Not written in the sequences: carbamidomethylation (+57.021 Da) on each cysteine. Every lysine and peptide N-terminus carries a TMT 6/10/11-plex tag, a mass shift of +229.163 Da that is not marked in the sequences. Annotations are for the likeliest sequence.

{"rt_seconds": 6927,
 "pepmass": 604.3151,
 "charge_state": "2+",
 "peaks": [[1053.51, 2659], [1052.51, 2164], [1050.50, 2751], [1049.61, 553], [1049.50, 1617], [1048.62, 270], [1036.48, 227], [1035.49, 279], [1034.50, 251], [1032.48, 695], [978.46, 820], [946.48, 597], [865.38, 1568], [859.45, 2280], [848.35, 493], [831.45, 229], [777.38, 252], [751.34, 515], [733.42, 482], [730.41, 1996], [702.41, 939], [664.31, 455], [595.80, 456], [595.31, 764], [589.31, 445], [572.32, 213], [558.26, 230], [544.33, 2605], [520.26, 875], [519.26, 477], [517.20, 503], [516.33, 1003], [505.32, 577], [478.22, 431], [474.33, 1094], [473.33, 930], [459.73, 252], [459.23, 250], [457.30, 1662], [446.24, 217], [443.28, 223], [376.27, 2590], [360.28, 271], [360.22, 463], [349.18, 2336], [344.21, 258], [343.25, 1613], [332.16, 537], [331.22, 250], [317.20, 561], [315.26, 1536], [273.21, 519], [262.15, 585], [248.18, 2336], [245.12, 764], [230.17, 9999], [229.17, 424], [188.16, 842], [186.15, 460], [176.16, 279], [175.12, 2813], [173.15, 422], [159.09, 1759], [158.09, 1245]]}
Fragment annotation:
230.17 → cleaved tag
175.12 → y1
544.33 → b3
349.18 → y3
859.45 → b5
730.41 → b4
159.09 → imm(W)
457.30 → b2
343.25 → b1
865.38 → y7
315.26 → a1
158.09 → y1-NH3
516.33 → a3
702.41 → a4
245.12 → y2-NH3
595.31 → precursor-H2O^2
946.48 → b6
262.15 → y2
332.16 → y3-NH3
751.34 → y6
517.20 → int(NSWE)
848.35 → y7-NH3
595.80 → precursor-NH3^2
664.31 → y5
478.22 → y4
831.45 → a5
Candidate: INSWESSR (99%)
Modifications: only the fixed ones | Monoisotopic mass: 1206.6196 Da | Explained intensity: 58% | Bond coverage: 7 of 7 | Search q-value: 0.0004 | Taxon: Homo sapiens | Order taken from the database: none

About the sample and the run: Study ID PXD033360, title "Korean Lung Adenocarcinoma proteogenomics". Sampled organism(s): Homo sapiens. Experimental condition: material: lung tissue; clinical group: never-smoker lung adenocarcinoma without EGFR or ALK alteration; extract: tryptic peptides, high-pH reversed-phase fraction, global proteome; fraction: 18. The digestion used trypsin. For these measurements the instrument was Q Exactive and fragmentation was done by HCD.